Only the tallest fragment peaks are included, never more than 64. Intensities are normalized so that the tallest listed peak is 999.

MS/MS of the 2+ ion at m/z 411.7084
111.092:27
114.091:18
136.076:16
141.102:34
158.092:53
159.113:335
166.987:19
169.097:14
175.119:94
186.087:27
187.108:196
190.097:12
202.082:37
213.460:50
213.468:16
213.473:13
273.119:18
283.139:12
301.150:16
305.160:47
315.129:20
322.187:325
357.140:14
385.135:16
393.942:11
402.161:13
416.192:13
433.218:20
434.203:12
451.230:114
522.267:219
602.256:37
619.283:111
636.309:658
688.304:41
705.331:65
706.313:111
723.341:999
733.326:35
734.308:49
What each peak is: 175.119 = y1 +R | 322.187 = y2 +F | 451.230 = y3 +E | 522.267 = y4 +A | 636.309 = y5 +N | 723.341 = y6 +S | 187.108 = b2 +VS | 301.150 = b3 +N | 158.092 = y1-17 | 305.160 = y2-17 | 433.218 = y3-18 | 434.203 = y3-17 | 619.283 = y5-17 | 705.331 = y6-18 | 706.313 = y6-17 | 169.097 = b2-18 | 283.139 = b3-18 | 159.113 = a2 | 186.087 = NA internal | 202.082 = SN internal | 273.119 = SNA internal | 315.129 = NAE internal | 402.161 = SNAE internal
Suggested sequence: VSNAEFR
How sure: 99%
Alternatives: -
Explained intensity: 89%
Neutral mass: 821.402 Da
Order not shown by the fragments: none

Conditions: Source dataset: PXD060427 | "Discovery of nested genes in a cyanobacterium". Organism(s): Synechocystis sp. PCC 6803. Sample details: strain: PCC 6803 wild type; material: cells; genotype: wild type carrying rhamnose-inducible FLAG-tagged protein plasmid; medium: CD medium, high-density cultivation; time: 24 h after rhamnose induction; extract: anti-FLAG co-immunoprecipitation eluate. Digested with trypsin. Spectra from Q Exactive HF. These are deconvoluted peaks, so an ion of higher charge, the precursor included, can appear at its 1+ m/z.